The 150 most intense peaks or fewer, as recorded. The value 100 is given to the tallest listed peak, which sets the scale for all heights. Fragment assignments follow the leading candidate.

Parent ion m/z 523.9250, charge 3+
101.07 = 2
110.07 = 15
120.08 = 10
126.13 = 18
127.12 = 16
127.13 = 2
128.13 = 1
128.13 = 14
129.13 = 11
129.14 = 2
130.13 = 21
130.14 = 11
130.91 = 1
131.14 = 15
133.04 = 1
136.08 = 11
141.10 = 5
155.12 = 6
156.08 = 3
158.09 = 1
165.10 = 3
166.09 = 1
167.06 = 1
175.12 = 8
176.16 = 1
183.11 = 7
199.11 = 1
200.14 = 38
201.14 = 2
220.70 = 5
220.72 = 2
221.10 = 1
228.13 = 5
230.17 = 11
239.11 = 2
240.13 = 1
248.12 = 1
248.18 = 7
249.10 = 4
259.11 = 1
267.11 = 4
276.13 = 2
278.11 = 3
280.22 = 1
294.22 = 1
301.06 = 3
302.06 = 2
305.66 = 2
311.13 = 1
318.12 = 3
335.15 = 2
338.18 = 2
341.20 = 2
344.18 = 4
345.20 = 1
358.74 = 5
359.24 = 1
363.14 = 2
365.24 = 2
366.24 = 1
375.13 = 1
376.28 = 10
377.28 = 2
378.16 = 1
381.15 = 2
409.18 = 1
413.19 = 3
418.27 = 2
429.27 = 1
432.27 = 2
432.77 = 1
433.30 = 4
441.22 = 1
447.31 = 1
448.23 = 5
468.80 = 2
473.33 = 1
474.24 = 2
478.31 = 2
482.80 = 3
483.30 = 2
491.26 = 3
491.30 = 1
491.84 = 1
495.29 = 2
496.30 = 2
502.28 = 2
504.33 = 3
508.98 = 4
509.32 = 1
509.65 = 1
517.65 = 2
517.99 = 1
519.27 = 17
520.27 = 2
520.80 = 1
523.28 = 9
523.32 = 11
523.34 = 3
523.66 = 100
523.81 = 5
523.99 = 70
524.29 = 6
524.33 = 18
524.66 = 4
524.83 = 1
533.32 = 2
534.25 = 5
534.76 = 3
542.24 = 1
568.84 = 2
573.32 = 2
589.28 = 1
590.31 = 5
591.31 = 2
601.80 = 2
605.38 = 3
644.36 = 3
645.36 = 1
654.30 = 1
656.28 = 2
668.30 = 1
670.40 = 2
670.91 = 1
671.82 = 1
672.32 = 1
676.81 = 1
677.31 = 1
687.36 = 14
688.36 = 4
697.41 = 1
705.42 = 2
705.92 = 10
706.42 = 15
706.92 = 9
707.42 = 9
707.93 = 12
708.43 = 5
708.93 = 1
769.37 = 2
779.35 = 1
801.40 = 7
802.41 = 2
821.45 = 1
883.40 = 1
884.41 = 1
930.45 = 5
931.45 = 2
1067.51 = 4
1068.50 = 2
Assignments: y1 +R = 175.12; y2 +C[+57.0215] = 335.15; y3 +L = 448.23; y4 +A = 519.27; y5 +A = 590.31; y6 +P = 687.36; y6^2 = 344.18; y7 +N = 801.40; y8 +E = 930.45; y9 +H = 1067.51; y9^2 = 534.25; y11^2 +FQ = 671.82; b2 +NI = 228.13; b6 = 769.37; b7 +N = 883.40; y1-NH3 = 158.09; y2-NH3 = 318.12; y10-H2O^2 = 589.28; a2 = 200.14; internal PAA = 240.13; internal HEN-H2O = 363.14; internal HEN = 381.15; internal FQH = 413.19; internal FQHE = 542.24; immonium Q = 101.07; immonium H = 110.07; immonium F = 120.08; immonium C(cam) = 133.04; reporter ion = 126.13; reporter ion = 127.12; reporter ion = 127.13; reporter ion = 128.13; reporter ion = 128.13; reporter ion = 129.13; reporter ion = 129.14; reporter ion = 130.13; reporter ion = 130.14; reporter ion = 131.14; a2 13C = 201.14; y4 13C = 520.27; y9^2 13C = 534.76; y5 13C = 591.31; y11^2 13C = 672.32; y6 13C = 688.36; y7 13C = 802.41; b7 13C = 884.41; y8 13C = 931.45; y9 13C = 1068.50
Candidate sequences:
* NIFQHENPAALC[+57.0215]R | near certain
Modified residues: carbamidomethylation on C12; Bonds covered: 10 of 12; Protein's organism: Oceanidesulfovibrio marinus; Residues the ladder does not order: N1-I2, F3-Q4

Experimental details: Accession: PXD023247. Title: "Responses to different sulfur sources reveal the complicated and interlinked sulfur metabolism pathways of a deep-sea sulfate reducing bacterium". The biological source of the sample is Oceanidesulfovibrio marinus. Sample details: run type: fraction series; strain: CS1; material: cells. For digestion, trypsin was used. Instrument used: Q Exactive Plus. Fragmentation used: HCD.